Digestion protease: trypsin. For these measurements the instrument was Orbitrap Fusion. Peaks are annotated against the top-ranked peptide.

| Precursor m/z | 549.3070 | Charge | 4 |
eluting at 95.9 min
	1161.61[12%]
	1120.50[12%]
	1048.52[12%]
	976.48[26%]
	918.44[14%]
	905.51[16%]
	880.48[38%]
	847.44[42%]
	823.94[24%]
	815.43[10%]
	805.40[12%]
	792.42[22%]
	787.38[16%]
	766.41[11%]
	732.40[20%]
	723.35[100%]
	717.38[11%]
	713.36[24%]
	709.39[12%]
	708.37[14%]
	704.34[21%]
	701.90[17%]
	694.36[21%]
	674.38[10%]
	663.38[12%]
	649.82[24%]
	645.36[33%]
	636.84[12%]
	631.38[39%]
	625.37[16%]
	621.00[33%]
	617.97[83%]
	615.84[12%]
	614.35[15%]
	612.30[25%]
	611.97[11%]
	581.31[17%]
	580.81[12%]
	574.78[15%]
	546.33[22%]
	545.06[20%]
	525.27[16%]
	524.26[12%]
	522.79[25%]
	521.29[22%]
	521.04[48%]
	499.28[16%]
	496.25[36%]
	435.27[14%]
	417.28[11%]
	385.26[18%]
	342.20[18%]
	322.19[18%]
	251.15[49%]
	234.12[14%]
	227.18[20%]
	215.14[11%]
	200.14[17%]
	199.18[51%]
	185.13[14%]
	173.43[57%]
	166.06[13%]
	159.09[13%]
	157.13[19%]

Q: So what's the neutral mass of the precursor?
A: Multiplying (m/z − 1.00728) by 4 gives a neutral mass of 2193.199 Da.

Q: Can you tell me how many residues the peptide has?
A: A total of 19 residues.

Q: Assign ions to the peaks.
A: 251.15 is b2, 322.19 is b3, 435.27 is b4, 521.04 is y18++++, 521.29 is y18++++ M+1, 545.06 is parent-NH3++++, 581.31 is y10++, 614.35 is y5-NH3, 631.38 is y5, 636.84 is y11-NH3++, 645.36 is y11++, 663.38 is b6, 674.38 is b12++, 701.90 is y12++, 709.39 is b13-NH3++, 766.41 is y13++, 792.42 is b7, 815.43 is y14-NH3++, 823.94 is y14++, 847.44 is y7, 880.48 is y15++, 905.51 is b8, 1161.61 is y10

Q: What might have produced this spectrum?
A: IHALLDEIKSLNSENEKLK
Est. probability: 99%
Likely co-fragmented peptide: ILDPRDTYATAEDWEAKAK [z=4] - 227.18 is b2, 342.20 is b3, 417.28 is y4, 546.33 is y5, 732.40 is y6